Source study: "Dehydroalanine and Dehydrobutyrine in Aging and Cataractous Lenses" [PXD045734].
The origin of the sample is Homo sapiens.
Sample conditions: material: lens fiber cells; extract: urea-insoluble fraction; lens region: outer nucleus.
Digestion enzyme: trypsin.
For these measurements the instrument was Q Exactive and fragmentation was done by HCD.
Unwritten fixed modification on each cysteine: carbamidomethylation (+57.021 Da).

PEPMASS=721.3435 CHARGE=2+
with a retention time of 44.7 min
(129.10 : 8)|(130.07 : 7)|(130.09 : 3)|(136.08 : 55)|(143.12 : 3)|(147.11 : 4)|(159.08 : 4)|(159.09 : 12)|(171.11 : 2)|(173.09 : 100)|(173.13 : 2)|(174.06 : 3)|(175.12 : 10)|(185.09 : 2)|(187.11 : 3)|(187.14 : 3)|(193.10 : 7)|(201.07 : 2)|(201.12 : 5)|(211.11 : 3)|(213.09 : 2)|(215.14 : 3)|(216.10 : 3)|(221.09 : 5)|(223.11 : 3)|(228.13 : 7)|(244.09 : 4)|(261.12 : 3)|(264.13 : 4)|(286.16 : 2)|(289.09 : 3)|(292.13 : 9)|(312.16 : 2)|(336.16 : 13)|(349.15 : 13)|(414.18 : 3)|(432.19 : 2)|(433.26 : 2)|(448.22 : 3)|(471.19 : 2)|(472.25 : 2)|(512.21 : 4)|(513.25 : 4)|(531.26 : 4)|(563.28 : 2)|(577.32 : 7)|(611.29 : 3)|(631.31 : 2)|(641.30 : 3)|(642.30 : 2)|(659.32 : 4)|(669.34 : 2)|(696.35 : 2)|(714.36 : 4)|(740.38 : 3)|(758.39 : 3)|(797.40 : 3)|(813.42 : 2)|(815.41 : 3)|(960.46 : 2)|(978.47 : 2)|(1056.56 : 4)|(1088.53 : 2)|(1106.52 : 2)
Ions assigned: 173.09 (y2); 136.08 (immonium Y); 336.16 (y3); 349.15 (int GYQ); 159.09 (immonium W); 292.13 (int YQ); 228.13 (b2); 193.10 (int GY-CO); 221.09 (int GY); 512.21 (int GYQY); 659.32 (b6); 264.13 (int YQ-CO); 159.08 (int GT); 815.41 (b8); 641.30 (b6-H2O); 797.40 (b8-H2O); 216.10 (int QS); 740.38 (b7-H2O); 758.39 (b7); 261.12 (int YP); 448.22 (int VGYQ); 211.11 (b2-NH3); 642.30 (b6-NH3); 1106.52 (b10); 432.19 (int SGTW); 286.16 (int WV); 960.46 (b9-H2O); 1088.53 (b10-H2O); 978.47 (b9)
Top candidate: VQSGTWVGYQYPG
Certainty: 99%
Modified residues: none; Mass error: +3.5 ppm; Matched intensity: 70%; Cleavages seen: 7 of 12; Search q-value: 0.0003; Species: Homo sapiens; Peptide ends: one end was not made by the enzyme